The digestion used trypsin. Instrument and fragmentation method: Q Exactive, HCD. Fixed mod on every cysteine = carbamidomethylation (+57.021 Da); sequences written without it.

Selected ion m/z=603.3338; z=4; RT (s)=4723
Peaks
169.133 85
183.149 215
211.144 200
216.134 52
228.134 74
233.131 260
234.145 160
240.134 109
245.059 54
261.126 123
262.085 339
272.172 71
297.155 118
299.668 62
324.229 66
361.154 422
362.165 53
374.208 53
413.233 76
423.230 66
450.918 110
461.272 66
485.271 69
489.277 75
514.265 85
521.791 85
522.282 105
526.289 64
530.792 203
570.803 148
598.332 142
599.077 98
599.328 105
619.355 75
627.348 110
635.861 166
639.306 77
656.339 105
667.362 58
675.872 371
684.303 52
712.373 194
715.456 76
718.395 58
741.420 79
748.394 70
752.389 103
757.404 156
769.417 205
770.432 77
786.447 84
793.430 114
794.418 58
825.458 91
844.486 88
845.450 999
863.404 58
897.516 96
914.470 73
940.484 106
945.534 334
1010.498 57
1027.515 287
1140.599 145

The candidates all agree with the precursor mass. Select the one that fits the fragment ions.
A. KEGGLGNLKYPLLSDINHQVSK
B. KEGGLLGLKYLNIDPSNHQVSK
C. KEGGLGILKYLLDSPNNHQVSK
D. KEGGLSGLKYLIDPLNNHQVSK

Which one? A, KEGGLGNLKYPLLSDINHQVSK. Count the b and y ions that match: 24 for A, 7 for B, 8 for C and 7 for D.

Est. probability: 99%
Fragment matches:
- y2, 234.145
- y4, 461.272
- y5, 598.332
- y5²⁺, 299.668
- y6, 712.373
- y7, 825.458
- y7²⁺, 413.233
- y8, 940.484
- y9, 1027.515
- y9²⁺, 514.265
- y10, 1140.599
- y10²⁺, 570.803
- y11²⁺, 627.348
- y12²⁺, 675.872
- y12³⁺, 450.918
- y13²⁺, 757.404
- y20³⁺, 718.395
- b5, 485.271
- b7, 656.339
- b8, 769.417
- b9, 897.516
- b10²⁺, 530.792
- b12²⁺, 635.861
- b15²⁺, 793.430
- y2-H2O, 216.134
- y9-NH3, 1010.498
- y12-NH3²⁺, 667.362
- y13-H2O²⁺, 748.394
- b2-H2O, 240.134
- b3-H2O, 297.155
- b7-NH3, 639.306
- b8-NH3, 752.389
- b10-H2O²⁺, 521.791
- b10-NH3²⁺, 522.282
- a8, 741.420
- prec-NH3⁴⁺, 599.077
- internal PL-CO, 183.149
- internal PL, 211.144
- internal NL, 228.134
- internal YP, 261.126
- internal PLL, 324.229
- internal YPL, 374.208
- internal PLLSD, 526.289
- prec-NH3⁴⁺+i, 599.328